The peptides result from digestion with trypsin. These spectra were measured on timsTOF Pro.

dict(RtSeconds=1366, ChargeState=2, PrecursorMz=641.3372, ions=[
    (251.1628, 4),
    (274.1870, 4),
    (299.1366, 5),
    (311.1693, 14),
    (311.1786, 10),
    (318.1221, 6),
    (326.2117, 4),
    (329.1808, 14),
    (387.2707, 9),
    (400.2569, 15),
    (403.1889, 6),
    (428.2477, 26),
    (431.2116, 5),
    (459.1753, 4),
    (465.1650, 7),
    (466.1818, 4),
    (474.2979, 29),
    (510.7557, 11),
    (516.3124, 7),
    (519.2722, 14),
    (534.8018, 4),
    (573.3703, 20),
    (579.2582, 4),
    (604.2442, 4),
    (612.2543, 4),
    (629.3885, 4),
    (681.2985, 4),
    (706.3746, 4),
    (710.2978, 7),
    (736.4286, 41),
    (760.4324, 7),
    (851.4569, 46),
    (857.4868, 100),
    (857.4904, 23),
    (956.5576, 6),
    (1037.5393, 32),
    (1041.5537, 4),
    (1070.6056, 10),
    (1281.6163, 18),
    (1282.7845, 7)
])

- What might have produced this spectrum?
  LMWDYVSIVR
Confidence in the match: 99%

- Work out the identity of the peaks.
  274.1870 y2, 387.2707 y3, 431.2116 b3, 474.2979 y4, 510.7557 y8-NH3²⁺, 519.2722 y8²⁺, 573.3703 y5, 736.4286 y6, 851.4569 y7, 1037.5393 y8